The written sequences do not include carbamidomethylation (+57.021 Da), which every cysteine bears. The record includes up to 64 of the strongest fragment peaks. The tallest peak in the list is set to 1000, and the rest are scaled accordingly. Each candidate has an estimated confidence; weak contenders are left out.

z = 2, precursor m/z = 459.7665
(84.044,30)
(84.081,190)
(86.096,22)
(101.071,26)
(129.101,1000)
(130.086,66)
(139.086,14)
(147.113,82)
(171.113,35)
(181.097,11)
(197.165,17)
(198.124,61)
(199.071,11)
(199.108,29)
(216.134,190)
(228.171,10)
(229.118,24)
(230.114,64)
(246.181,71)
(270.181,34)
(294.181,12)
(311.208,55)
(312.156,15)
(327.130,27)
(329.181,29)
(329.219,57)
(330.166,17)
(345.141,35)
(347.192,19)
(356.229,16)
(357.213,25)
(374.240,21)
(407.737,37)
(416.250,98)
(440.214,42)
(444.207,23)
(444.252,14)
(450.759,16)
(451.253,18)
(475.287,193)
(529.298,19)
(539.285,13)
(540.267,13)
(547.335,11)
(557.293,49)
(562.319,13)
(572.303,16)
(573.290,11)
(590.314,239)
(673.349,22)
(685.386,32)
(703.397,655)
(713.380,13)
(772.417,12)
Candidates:
- SKLDTQVK, confident, 99%
Modifications: none
Elemental formula: C39H71N11O14
Error: +0.3 ppm
Explained intensity: 91%
Bond coverage: 7 of 7
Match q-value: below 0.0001
Protein: Uncharacterized protein (KIW84_014266, A0A9D5BMI9)
Position in protein: 86-93
Neutral mass: 917.518 Da
Stretches of unproven order: none
Marked peaks: imm Q-17 (84.044), imm K-17 (84.081), imm L/I (86.096), imm Q (101.071), y1-18 (129.101), y1-17 (130.086), y1 (147.113), b2-18 (198.124), b2-17 (199.108), b2 (216.134), y2-18 (228.171), internal LD (229.118), internal TQ (230.114), y2 (246.181), b3-18 (311.208), internal LDT-18 (312.156), internal DTQ-18 (327.130), internal TQV (329.181), b3 (329.219), internal LDT (330.166), internal DTQ (345.141), y3-18 (356.229), y3-17 (357.213), y3 (374.240), y7-17(2+) (407.737), y7(2+) (416.250), internal DTQV (444.207), precursor-18(2+) (450.759), precursor-17(2+) (451.253), y4 (475.287), y5-18 (572.303), y5-17 (573.290), y5 (590.314), b6 (673.349), y6-18 (685.386), y6 (703.397), b7 (772.417)

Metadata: Organism(s): Lathyrus oleraceus. Sample details: material: chloroplast membrane fraction; extract: sucrose gradient membrane fraction, in-gel tryptic digest. Protease used: trypsin. For these measurements the instrument was Orbitrap Eclipse.